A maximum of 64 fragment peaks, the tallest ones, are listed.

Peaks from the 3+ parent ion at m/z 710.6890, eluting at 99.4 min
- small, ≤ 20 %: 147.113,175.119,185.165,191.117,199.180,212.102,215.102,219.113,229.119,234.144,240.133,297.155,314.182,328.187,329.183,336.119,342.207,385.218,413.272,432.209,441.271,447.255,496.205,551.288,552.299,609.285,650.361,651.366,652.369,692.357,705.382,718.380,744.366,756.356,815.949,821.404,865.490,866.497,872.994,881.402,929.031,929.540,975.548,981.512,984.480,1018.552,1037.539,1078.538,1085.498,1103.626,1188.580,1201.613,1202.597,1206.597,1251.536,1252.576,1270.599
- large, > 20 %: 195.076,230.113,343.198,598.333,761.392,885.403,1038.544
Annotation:
y1: 147.11
internal AGT-H2O: 212.10
internal AGT: 230.11
y2: 234.14
b3-NH3: 297.16
b3: 314.18
internal AGTV: 329.18
b4: 385.22
y4-CH4SO: 432.21
y4: 496.21
b6: 598.33
y5: 609.29
y6-CH4SO: 692.36
b7-NH3: 744.37
y6: 756.36
b7: 761.39
y7-CH4SO: 821.40
y7: 885.40
y8: 984.48
y10-CH4SO: 1078.54
y9: 1085.50
y12-CH4SO: 1206.60
y12-H2O: 1252.58
y12: 1270.60
Putative IDs: {"AAK[Carbamyl]AVNYVGAGTVEFIM[Oxidation]DSK": "moderate", "[Carbamyl]-AAKAVNYVGAGTVEFIM[Oxidation]DSK": "very low"}
The site of the modification is ambiguous.

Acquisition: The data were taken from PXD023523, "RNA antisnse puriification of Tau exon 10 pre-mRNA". Sample species: Homo sapiens. Recorded for this sample: strain: SH-SY5Y; material: cells; genotype: stably expressing Tau minigene; treatment: Tau minigene pre-mRNA probe pull-down; extract: RNA antisense purification after UV crosslinking. Cleaved with trypsin. The measurements used Q Exactive HF as the mass spectrometer and HCD for fragmentation.